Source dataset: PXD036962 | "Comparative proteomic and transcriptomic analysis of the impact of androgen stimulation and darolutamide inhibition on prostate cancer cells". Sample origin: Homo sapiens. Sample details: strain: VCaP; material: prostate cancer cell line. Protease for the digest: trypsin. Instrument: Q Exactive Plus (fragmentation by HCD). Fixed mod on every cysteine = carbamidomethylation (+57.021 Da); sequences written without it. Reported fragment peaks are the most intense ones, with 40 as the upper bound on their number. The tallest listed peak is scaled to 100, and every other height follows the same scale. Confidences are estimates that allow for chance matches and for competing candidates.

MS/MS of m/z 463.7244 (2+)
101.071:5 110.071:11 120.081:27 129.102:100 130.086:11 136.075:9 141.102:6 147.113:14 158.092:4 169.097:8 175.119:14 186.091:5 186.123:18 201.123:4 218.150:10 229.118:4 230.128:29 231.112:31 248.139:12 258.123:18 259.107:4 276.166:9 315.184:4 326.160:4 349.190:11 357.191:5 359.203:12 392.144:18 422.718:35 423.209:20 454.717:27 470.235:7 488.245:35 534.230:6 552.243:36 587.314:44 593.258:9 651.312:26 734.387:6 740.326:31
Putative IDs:
* QFVEM(ox)TR (confidence 99%)
Modifications: oxidation on M5; Theoretical neutral mass: 925.4328 Da; Error: +1.6 ppm; Matched intensity: 43%; Cleavages seen: 4 of 6; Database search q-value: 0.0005; From protein: Coatomer subunit delta (ARCN1, P48444); Species: Homo sapiens
Matched peaks: y5-CH4SO 587.314; y4 552.243; y4-CH4SO 488.245; immonium F 120.081; parent-H2O++ 454.717; y5 651.312; b2-H2O 258.123; y1 175.119; a2 248.139; y3-CH4SO 359.203; y2 276.166; y6-CH4SO 734.387; y4-H2O 534.230; a1 101.071; b3-H2O 357.191; y1-NH3 158.092; y5++ 326.160; b2-NH3 259.107